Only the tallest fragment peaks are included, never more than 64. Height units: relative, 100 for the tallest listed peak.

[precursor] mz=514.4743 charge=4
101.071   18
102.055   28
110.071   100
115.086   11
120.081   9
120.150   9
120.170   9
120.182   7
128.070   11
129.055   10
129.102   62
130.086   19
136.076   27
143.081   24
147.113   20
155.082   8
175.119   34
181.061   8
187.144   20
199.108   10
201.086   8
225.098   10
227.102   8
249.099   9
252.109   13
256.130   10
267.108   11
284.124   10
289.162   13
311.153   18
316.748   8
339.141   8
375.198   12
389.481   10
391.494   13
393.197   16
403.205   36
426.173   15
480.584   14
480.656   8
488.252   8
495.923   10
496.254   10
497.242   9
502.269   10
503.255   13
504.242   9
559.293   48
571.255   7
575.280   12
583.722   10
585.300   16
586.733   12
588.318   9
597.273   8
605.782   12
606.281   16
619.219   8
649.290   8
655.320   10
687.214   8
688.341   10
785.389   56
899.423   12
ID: NMEHSM[Oxidation]VSSHNPEGVNNR [moderate]; else NM[Oxidation]EHSMVSSHNPEGVNNR [very weak]
The fragments leave the site open.
Source protein: LD37276p (CG5995, Q9I7H8)
Protein positions: 290-307
Taxon: Drosophila melanogaster
Precursor neutral mass: 2053.868 Da
Fragment annotation under the best match:
102.055 → imm E
110.071 → imm H
175.119 → y1
284.124 → int. PEG
289.162 → y2
339.141 → int. SHN
393.197 → y7 2+
403.205 → y3
426.173 → int. SSHN
502.269 → y4
559.293 → y5
597.273 → y11-NH3 2+
605.782 → y11 2+
606.281 → y11 2+ iso1
655.320 → y12 2+
688.341 → y6
785.389 → y7
899.423 → y8

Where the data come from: The sample material stems from Drosophila melanogaster. The digesting enzyme was trypsin. Fragmentation by HCD; spectra measured on Q Exactive.